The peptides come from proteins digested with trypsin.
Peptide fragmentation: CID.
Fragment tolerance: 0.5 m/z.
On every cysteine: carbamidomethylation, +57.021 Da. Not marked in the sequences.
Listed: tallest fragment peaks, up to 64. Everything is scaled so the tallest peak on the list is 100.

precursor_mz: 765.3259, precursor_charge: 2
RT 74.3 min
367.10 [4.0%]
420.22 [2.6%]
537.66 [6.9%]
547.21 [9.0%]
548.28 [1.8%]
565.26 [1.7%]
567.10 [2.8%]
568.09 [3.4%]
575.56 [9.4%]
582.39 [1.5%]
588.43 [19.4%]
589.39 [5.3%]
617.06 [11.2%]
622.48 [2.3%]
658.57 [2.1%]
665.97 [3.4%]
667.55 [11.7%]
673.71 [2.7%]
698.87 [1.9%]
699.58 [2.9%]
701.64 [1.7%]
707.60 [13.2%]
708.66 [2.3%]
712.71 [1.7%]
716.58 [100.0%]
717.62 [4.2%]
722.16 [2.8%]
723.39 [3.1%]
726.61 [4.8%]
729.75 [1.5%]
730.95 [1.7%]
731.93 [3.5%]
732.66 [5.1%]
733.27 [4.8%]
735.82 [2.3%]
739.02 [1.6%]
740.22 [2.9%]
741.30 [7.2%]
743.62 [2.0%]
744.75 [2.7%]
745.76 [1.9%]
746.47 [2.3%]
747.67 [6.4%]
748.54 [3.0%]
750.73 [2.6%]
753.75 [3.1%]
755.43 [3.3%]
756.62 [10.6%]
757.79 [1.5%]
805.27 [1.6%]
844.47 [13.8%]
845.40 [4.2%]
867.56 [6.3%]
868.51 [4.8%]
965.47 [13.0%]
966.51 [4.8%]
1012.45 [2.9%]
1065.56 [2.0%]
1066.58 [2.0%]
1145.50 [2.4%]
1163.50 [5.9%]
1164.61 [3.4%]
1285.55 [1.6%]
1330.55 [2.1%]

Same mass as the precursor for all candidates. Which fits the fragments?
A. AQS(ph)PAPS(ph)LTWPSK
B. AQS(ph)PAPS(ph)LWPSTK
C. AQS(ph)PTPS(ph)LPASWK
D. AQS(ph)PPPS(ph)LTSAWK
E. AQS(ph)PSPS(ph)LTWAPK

C fits best. Count the b and y ions that match: 8 for A, 8 for B, 13 for C, 8 for D and 7 for E.

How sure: very high, 98%
Explained peaks: 367.10: b3, 420.22: y3, 547.21: b5-H2O, 565.26: b5, 588.43: y5, 589.39: y5 isotope, 617.06: y11-H3PO4^2+, 665.97: y11^2+, 716.58: prec-H3PO4^2+, 756.62: prec-H2O^2+, 844.47: b8-H3PO4, 845.40: b8-H3PO4 isotope, 867.56: y8-H3PO4, 965.47: y8, 966.51: y8 isotope, 1012.45: b10-H3PO4, 1065.56: y10-H3PO4, 1145.50: y10-H2O, 1163.50: y10, 1164.61: y10 isotope, 1285.55: b12-H3PO4, 1330.55: y11